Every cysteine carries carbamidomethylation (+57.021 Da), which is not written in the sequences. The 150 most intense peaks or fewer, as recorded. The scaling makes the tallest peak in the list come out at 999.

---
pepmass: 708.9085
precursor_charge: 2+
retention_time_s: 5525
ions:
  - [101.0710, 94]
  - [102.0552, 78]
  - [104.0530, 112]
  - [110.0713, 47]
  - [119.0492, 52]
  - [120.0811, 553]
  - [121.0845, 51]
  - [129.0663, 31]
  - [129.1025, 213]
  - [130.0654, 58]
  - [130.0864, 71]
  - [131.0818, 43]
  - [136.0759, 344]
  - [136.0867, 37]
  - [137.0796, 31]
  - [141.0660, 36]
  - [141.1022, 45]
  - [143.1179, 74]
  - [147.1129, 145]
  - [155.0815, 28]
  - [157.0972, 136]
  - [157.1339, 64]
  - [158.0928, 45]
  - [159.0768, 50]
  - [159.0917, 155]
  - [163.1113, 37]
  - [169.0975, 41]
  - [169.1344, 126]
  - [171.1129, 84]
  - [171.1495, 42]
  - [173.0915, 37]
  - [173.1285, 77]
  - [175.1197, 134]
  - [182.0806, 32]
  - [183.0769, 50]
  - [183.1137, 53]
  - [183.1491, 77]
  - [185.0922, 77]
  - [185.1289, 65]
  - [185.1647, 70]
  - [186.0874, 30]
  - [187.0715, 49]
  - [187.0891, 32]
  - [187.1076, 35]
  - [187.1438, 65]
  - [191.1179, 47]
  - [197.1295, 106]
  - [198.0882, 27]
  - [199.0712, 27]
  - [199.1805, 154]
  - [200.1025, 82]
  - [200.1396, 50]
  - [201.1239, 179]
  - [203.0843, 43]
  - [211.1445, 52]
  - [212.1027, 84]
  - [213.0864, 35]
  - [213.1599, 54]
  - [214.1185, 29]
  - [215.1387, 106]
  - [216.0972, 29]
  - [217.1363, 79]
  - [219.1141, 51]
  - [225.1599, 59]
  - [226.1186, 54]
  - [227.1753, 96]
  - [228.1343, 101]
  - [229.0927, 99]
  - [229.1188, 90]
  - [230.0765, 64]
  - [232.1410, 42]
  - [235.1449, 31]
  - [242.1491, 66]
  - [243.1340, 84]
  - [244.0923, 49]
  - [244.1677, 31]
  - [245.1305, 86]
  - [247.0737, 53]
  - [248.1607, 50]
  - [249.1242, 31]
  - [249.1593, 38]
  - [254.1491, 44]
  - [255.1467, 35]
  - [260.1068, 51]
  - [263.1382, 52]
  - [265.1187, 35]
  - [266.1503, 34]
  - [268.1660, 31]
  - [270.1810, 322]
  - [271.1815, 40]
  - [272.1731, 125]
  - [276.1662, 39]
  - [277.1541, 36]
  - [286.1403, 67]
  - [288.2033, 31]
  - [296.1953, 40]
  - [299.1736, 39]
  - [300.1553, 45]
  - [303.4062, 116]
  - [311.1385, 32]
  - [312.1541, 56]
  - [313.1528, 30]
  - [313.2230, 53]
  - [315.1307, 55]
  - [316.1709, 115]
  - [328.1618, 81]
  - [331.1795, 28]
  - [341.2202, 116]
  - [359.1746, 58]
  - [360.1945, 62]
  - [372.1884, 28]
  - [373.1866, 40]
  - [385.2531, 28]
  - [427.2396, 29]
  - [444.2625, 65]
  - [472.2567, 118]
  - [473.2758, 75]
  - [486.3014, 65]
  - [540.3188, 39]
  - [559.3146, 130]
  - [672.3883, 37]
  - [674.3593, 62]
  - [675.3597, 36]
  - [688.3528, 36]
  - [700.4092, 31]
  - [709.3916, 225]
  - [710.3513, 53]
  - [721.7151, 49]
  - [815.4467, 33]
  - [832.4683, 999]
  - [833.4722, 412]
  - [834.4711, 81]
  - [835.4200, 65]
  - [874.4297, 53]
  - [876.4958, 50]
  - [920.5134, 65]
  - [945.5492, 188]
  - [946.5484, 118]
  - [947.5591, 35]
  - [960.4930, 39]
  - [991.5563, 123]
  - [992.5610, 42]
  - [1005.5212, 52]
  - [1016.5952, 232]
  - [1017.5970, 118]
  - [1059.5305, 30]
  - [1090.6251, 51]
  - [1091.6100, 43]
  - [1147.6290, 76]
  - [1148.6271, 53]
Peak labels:
175.12,y1+
232.14,y2+
360.19,y4+
473.28,y5+
832.47,y8+
945.55,y9+
1016.60,y10+
1147.63,y11+
157.10,b2+
270.18,b3+
472.26,b5+
158.09,y1-NH3+
815.45,y8-NH3+
129.10,a2+
444.26,a5+
186.09,AGG internal
242.15,LAG internal
299.17,LAGG internal
316.17,LMA internal
104.05,Imm-M
136.08,Imm-Y
137.08,Imm-Y isotope
271.18,b3+ isotope
833.47,y8+ isotope
834.47,y8+ 2nd isotope
946.55,y9+ isotope
947.56,y9+ 2nd isotope
1017.60,y10+ isotope
1148.63,y11+ isotope
Best match: GVLMALPVYLAGGR [confident]
PTMs: none
Elemental formula: C65H109N17O16S
Mass error: +4.6 ppm
Backbone bonds with an ion: 9 of 13
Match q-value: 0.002
Source protein: Mucin-2 (Fcgbp, E9Q9C6)
Organism: Mus musculus
Peptide ends: one end was not made by the enzyme

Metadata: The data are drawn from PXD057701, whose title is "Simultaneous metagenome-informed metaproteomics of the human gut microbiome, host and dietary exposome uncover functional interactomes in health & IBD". The study covers Homo sapiens and Mus musculus. Proteolysis: trypsin. These are HCD spectra.